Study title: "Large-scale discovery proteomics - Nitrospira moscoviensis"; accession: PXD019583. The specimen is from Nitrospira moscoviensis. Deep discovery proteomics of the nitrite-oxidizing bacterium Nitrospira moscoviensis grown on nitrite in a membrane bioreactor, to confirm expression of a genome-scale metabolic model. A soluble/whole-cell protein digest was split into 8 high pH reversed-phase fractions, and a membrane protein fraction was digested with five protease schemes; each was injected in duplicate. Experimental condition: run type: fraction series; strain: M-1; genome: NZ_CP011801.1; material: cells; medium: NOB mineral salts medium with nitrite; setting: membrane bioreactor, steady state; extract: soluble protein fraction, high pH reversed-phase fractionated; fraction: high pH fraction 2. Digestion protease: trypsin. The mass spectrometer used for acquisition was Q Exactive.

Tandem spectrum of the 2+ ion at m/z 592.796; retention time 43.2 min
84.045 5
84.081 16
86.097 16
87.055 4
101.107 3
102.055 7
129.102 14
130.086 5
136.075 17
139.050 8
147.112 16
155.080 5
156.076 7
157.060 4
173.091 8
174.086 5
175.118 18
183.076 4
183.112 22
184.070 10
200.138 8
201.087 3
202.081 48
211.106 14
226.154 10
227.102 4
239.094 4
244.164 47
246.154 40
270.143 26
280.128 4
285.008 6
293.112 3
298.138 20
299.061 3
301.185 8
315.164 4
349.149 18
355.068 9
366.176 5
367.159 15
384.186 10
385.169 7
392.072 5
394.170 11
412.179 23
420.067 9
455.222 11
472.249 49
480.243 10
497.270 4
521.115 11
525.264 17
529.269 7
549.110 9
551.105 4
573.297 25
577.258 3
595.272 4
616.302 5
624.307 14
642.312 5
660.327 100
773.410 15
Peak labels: 84.045: a1+, 86.097: imm L/I, 87.055: imm N, 102.055: imm E, 173.091: EA-CO internal, 174.086: SN-CO internal, 175.118: y1+, 183.076: EA-H2O internal, 183.112: a2+, 184.070: SN-H2O internal, 201.087: EA internal, 202.081: SN internal, 211.106: b2+, 227.102: PE internal, 246.154: y2+, 270.143: a3+, 280.128: b3-H2O+, 298.138: b3+, 315.164: SNI internal, 384.186: a4+, 394.170: b4-H2O+, 412.179: b4+, 455.222: y4-NH3+, 472.249: y4+, 497.270: a5+, 525.264: b5+, 573.297: y5+, 595.272: b6-NH3+, 642.312: y6-H2O+, 660.327: y6+, 773.410: y7+
Best match: [Gln->pyro-Glu]-QVSNISTPEAR
How sure: confident
Theoretical neutral mass: 1183.5833 Da
Matched intensity: 63%
Cleavages seen: 8 of 10